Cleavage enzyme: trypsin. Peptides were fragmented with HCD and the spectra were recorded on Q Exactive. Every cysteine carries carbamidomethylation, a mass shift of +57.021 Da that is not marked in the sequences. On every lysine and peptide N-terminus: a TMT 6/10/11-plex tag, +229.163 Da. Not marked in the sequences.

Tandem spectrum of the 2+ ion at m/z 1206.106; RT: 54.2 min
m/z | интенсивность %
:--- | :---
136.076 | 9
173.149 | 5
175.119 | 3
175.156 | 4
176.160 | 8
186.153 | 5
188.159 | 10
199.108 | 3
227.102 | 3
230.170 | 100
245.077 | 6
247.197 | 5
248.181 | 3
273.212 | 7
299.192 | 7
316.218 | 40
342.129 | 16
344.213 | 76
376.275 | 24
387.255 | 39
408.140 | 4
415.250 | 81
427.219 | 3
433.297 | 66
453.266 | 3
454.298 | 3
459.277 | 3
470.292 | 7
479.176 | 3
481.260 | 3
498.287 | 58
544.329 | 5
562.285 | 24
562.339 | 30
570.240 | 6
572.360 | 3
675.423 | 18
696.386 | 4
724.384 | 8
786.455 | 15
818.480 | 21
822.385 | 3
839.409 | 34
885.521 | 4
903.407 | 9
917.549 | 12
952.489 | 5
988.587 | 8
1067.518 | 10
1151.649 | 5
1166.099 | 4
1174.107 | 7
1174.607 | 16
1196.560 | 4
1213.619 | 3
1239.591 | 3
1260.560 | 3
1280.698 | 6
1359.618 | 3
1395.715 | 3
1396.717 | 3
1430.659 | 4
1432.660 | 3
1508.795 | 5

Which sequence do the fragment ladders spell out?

The uncharged mass of the precursor at m/z 1206.106 (2+) is 2410.197 Da.

y series, read from the C-terminus, starting from water plus a proton (19.018):
y1 376.275: +357.257 = K(+229.16)
y2 433.297: +57.022 = G
y3 562.339: +129.042 = E
y4 675.423: +113.084 = L/I
y5 818.480: +143.057 = E(+14.02)
y6 917.549: +99.069 = V
y7 988.587: +71.038 = A
y8 1151.649: +163.062 = Y
y9 1280.698: +129.049 = E
y10 1395.715: +115.017 = D
y11 1508.795: +113.080 = L/I
Taking the last y ion from MH+ leaves 902.41 = a gap (residues unknown)

The b ions, taken from the N-terminus, build up from a proton (1.007):
b1 344.213: +343.206 = N with the terminal +229.16
b2 415.250: +71.037 = A
b3 562.285: +147.035 = M(+15.99)
b(n) 903.407: +341.122 = a gap (residues unknown)
b(n) 1260.560: +357.153 = a gap (residues unknown)

These steps get as far as NAM(ox)<gap 341.122>LDEYAVE(me)LEGK, leaving the gaps open. I and L are not distinguished.

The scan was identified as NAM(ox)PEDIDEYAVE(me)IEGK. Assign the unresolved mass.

Gap 341.122 -> PED (341.122)
Calculated mass 2410.198 Da; observed 2410.197 Da.

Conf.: probable
Fragment matches: 136.076 (immonium Y), 199.108 (int PE-CO), 227.102 (int PE), 230.170 (intact tag), 245.077 (int ED), 316.218 (a1), 342.129 (int PED), 344.213 (b1), 376.275 (y1), 387.255 (a2), 408.140 (int DEY), 415.250 (b2), 433.297 (y2), 479.176 (int DEYA), 498.287 (b3-CH4SO), 544.329 (y3-H2O), 562.285 (b3), 562.339 (y3), 570.240 (int PEDID), 675.423 (y4), 724.384 (b5-CH4SO), 818.480 (y5), 839.409 (b6-CH4SO), 903.407 (b6), 917.549 (y6), 952.489 (b7-CH4SO), 988.587 (y7), 1067.518 (b8-CH4SO), 1151.649 (y8), 1174.107 (prec-CH4SO++), 1174.607 (prec-CH4SO++ isotope), 1196.560 (b9-CH4SO), 1260.560 (b9), 1280.698 (y9), 1359.618 (b10-CH4SO), 1395.715 (y10), 1396.717 (y10 isotope), 1430.659 (b11-CH4SO), 1508.795 (y11)